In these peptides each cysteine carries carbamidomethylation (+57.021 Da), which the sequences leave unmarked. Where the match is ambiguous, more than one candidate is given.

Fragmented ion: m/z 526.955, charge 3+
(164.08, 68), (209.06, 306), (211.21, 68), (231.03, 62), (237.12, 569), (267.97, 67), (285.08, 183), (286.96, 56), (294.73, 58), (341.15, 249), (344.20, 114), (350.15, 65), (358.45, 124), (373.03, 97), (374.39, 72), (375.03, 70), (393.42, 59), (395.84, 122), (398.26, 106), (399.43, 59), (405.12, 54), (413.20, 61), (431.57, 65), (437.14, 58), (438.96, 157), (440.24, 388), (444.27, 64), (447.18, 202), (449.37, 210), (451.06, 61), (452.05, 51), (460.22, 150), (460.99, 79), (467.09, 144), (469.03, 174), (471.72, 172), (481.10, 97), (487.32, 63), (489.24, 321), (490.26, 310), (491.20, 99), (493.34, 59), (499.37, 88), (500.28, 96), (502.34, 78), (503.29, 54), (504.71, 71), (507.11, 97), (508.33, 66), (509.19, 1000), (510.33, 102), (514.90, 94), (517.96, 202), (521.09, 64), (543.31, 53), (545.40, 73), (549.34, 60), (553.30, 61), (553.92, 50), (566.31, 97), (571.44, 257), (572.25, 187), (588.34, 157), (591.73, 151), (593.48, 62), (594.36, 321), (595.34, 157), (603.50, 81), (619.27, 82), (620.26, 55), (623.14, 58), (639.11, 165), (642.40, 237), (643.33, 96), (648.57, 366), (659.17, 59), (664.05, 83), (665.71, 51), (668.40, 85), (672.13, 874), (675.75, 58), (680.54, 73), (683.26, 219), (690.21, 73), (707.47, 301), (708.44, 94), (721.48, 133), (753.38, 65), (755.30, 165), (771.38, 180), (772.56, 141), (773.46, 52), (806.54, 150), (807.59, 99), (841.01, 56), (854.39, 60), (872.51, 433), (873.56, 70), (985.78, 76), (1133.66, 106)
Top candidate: HVPIFITEAMVGHK
Estimated confidence: near certain
Other possibilities: none close
Modified residues: none
Elemental formula: C73H115N19O18S
Theoretical neutral mass: 1577.8388 Da
Bonds covered: 11 of 13
Protein: Small ribosomal subunit protein uS19 (rpsS, U1GDL4)
Position in protein: 57-70
Protein's organism: Cutibacterium granulosum
Order not fixed by the main ion series: P3-I4, H13-K14
Interpreted peaks: 341.15 is y3; 440.24 is y4; 571.44 is y5; 642.40 is y6; 771.38 is y7; 872.51 is y8; 493.34 is y9^2; 672.13 is y12^2; 721.48 is y13^2; 237.12 is b2; 447.18 is b4; 594.36 is b5; 707.47 is b6; 504.71 is b9^2; 648.57 is b12^2; 553.30 is y5-H2O; 753.38 is y7-H2O; 854.39 is y8-H2O; 395.84 is b7-H2O^2; 460.22 is b8-H2O^2; 209.06 is a2; 566.31 is a5; 595.34 is b5 iso1; 643.33 is y6 iso1; 708.44 is b6 iso1; 873.56 is y8 iso1

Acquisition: The specimen is from Cutibacterium granulosum DSM 20700. The digest was prepared with trypsin. The instrument in this experiment was Orbitrap Fusion Lumos; ions were fragmented by CID. Expect fragment mass errors of up to 0.5 m/z.